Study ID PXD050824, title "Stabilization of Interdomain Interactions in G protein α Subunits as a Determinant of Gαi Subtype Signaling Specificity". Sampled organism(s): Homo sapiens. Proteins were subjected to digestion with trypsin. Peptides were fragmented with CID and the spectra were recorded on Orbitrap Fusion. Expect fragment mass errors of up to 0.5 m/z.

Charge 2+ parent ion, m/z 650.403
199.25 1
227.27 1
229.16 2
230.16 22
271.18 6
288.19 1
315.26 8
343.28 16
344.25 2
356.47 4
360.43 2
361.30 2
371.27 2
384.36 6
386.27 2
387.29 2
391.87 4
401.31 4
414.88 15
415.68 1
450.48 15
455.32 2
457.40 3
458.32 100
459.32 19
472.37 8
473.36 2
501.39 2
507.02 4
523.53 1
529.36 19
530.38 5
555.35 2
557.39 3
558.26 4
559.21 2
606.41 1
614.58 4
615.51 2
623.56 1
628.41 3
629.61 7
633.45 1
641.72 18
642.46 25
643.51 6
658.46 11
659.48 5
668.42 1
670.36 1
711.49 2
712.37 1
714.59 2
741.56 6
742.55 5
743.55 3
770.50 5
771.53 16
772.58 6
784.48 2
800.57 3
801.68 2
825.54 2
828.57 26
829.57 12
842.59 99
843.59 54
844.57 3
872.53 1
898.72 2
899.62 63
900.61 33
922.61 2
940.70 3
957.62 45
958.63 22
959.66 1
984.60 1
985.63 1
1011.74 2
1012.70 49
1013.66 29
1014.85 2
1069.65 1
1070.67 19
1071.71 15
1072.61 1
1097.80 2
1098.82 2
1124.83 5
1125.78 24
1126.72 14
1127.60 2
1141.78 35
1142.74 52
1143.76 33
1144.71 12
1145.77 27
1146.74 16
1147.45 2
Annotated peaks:
271.18: y2-NH3
315.26: a1
343.28: b1
384.36: y3-NH3
386.27: y6++
401.31: y3
455.32: y4-NH3
458.32: b2
459.32: b2 isotope
472.37: y4
473.36: y4 isotope
529.36: b3
530.38: b3 isotope
641.72: parent-H2O++
642.46: b4
643.51: b4 isotope
658.46: y5
659.48: y5 isotope
771.53: y6
772.58: y6 isotope
800.57: a5
828.57: b5
829.57: b5 isotope
842.59: y7
843.59: y7 isotope
899.62: b6
900.61: b6 isotope
957.62: y8
958.63: y8 isotope
1012.70: b7
1013.66: b7 isotope
1097.80: a8
1125.78: b8
1126.72: b8 isotope
Putative IDs:
1. (+229.16)-LDALWALLR - almost certain
Modifications: a TMT 6/10/11-plex tag on the N-terminus
Chemical formula: C59[13C]4H103N14[15N]O14
Calculated monoisotopic mass: 1298.7913 Da
Explained intensity: 66%
Cleavages seen: 8 of 8
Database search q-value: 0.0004
Protein's organism: Homo sapiens
Order not shown by the fragments: none